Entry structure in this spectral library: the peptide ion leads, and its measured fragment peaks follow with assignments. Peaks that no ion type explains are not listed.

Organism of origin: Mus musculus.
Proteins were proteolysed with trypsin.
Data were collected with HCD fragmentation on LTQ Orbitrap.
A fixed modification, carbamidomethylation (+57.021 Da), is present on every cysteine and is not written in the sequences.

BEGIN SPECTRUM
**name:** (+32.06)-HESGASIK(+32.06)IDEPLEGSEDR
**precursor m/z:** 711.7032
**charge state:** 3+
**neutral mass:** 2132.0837
#ProductMz	relative abundance	assignment
142.128	100.0	a1
158.093	5.6	y1-NH3
175.119	38.8	y1
183.149	3.3	internal PL-CO
199.072	2.3	internal ES-H2O
211.145	3.4	internal PL
216.098	2.9	internal SGA
217.080	2.4	internal ES
271.171	3.8	a2
273.120	5.2	y2-NH3
290.146	18.4	y2
299.169	2.4	b2
340.187	3.4	internal EPL
342.129	4.0	internal DEP
345.140	2.3	internal ESGA
389.271	5.3	internal K(+32.06)ID
506.221	2.2	y4
518.312	2.0	internal K(+32.06)IDE
546.213	2.8	y5-NH3
551.819	10.8	b10 2+
563.242	25.8	y5
616.341	4.6	b11 2+
692.286	7.3	y6
766.907	2.2	y13 2+
767.408	2.4	y13 2+ iso1
810.422	3.0	y14 2+
810.926	3.3	y14 2+ iso1
874.447	2.6	y16 2+
884.408	2.6	y8-H2O
885.401	4.3	y8-NH3
902.422	45.9	y8
917.970	7.7	y17 2+
918.472	13.7	y17 2+ iso1
973.486	9.3	y18-H2O 2+
973.989	14.0	y18-H2O 2+ iso1
982.493	26.8	y18 2+
982.993	36.2	y18 2+ iso1
1013.454	9.7	y9-H2O
1031.465	27.7	y9
1146.492	18.5	y10
1259.577	14.8	y11
1260.580	15.6	y11 iso1
1419.725	8.3	y12
END SPECTRUM
How sure: high, 90%